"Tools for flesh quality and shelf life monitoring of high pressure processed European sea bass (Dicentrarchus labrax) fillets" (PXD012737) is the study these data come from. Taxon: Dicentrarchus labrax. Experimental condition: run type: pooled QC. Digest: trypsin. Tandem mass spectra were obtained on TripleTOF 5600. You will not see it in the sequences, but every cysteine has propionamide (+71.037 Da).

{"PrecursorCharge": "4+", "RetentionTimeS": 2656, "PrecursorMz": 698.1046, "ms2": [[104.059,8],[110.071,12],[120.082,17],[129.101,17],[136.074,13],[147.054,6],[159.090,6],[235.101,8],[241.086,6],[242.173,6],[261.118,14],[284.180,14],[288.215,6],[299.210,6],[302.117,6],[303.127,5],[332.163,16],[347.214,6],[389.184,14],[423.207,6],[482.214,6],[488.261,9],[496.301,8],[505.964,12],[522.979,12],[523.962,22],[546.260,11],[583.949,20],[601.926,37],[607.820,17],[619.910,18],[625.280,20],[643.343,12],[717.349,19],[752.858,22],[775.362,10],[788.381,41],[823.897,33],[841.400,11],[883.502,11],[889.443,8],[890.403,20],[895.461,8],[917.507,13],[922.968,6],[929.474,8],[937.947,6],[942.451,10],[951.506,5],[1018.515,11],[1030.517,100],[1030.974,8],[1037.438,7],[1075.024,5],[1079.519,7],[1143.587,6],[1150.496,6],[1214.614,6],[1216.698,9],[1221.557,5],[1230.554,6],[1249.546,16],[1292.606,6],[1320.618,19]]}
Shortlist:
  [Acetyl]-AFAGVLKDADIAAALAGCKDAGTFDHK [99%]
Mods: acetylation on the N-terminus
Molecular formula: C123H193N33O39S
Calculated mass: 2788.3854 Da
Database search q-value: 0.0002
From protein: Parvalbumin (LOC127356073, A0A8C4DZQ1)
Organism: Dicentrarchus labrax
Observed mass: 2788.389 Da
Explained peaks:
110.07	imm. H
120.08	imm. F
129.10	y1-H2O
261.12	b2
332.16	b3
389.18	b4
546.26	y4
607.82	b12^2
625.28	y11^2
643.34	b13^2
717.35	y13^2
752.86	y14^2
775.36	y7
788.38	y15^2
823.90	y16^2
890.40	y8
937.95	y18^2
1018.52	y9
1030.52	b10
1030.97	y20^2
1143.59	b11
1214.61	b12
1249.55	y11
1320.62	y12